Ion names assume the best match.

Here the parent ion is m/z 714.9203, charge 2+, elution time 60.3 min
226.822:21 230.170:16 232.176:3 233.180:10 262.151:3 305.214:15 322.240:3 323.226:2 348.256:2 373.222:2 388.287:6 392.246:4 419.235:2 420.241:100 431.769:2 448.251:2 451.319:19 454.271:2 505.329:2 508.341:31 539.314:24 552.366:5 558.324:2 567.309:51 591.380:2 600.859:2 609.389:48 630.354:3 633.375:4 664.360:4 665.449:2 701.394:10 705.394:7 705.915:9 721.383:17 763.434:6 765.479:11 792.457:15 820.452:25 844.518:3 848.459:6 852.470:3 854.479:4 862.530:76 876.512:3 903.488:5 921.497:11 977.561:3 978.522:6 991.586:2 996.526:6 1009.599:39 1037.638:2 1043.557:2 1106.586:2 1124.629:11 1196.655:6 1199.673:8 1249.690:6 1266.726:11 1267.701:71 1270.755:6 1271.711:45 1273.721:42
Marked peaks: y1 +K[+304.2071] = 451.319 | y2 +G = 508.341 | y3 +T = 609.389 | y5 +GV = 765.479 | y6 +P = 862.530 | y6(2+) = 431.769 | y7 +F = 1009.599 | b1 +[+304.2071]-D = 420.241 | b2 +F = 567.309 | b3 +P = 664.360 | b4 +G = 721.383 | b5 +V = 820.452 | b6 +T = 921.497 | b7 +G = 978.522 | y3-18 = 591.380 | y6-18 = 844.518 | y7-18 = 991.586 | b6-18 = 903.488 | a1 = 392.246 | a2 = 539.314 | a5 = 792.457 | parent-18(2+) = 705.915 | cleaved tag = 305.214
Peptide call: [+304.2071]-DFPGVTGK[+304.2071]
Assignment confidence: near certain, 99%
Lower-ranked matches: none
Modifications: a TMTpro tag on the N-terminus and a TMTpro tag on K8
Elemental formula: C53[13C]14H107N11[15N]4O18
Monoisotopic mass: 1427.8270 Da
Matched intensity: 60%
Bond coverage: 7 of 7
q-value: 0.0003
Organism: Bdellovibrio bacteriovorus
Residues whose order the peaks leave open: none

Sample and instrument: The sample originates from Bdellovibrio bacteriovorus HD100. Cell pellets boiled in SDS/DTT, SP3 cleanup, trypsin digestion, TMTpro 18-plex labelling with pooled reference, high-pH reversed-phase prefractionation into 9 pools, nano-LC C18 DDA on Orbitrap with HCD. Sample conditions: strain: HD100 and K-12 MG1655; material: cell pellet; genotype: wild type; medium: Ca/HEPES buffer. Cleaved with trypsin. Instrument = Orbitrap Fusion Lumos.